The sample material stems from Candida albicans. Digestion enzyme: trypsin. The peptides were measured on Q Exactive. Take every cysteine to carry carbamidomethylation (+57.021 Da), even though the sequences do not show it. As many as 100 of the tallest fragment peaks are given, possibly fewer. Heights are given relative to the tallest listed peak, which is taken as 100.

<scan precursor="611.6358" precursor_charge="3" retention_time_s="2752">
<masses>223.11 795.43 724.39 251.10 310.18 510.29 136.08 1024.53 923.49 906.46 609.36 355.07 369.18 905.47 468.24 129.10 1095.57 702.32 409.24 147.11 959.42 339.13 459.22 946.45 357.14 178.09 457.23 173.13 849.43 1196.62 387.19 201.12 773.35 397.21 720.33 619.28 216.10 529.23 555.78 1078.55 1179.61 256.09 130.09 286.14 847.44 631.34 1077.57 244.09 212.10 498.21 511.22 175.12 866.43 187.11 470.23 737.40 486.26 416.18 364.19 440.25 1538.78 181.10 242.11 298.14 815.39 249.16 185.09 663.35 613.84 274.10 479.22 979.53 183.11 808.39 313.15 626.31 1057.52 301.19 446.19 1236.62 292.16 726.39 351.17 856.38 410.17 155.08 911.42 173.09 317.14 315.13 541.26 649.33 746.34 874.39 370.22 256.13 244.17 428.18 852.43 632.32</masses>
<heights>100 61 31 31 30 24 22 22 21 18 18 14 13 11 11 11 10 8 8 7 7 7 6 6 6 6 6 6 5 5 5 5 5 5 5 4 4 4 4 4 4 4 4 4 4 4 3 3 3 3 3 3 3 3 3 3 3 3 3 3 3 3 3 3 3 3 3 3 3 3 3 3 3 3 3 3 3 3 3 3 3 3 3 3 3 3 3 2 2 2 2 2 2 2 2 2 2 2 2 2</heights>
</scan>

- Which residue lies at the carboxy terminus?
  Lysine (K).

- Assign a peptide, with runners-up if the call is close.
  SYIDGTTATQADVTVYK (confident, 99%)

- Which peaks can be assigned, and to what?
  223.11 a2, 795.43 y7, 724.39 y6, 251.10 b2, 310.18 y2, 510.29 y4, 136.08 immonium Y, 1024.53 y9, 923.49 y8, 906.46 y8-17, 609.36 y5, 905.47 y8-18, 129.10 y1-18, 1095.57 y10, 409.24 y3, 147.11 y1, 173.13 VT-28 internal, 1196.62 y11, 387.19 IDGT internal, 201.12 VT internal, 619.28 b6-18, 1078.55 y10-17, 1179.61 y11-17, 256.09 DGT-18 internal, 130.09 y1-17, 286.14 IDG internal, 1077.57 y10-18, 416.18 TQAD internal, 364.19 b3, 274.10 DGT internal, 479.22 b4, 183.11 VT-18 internal, 292.16 y2-18, 155.08 TA-18 internal, 173.09 TA internal, 315.13 QAD internal, 649.33 y12^2

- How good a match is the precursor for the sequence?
  The calculated m/z equals 611.6353; accordingly, the error equals +0.9 ppm.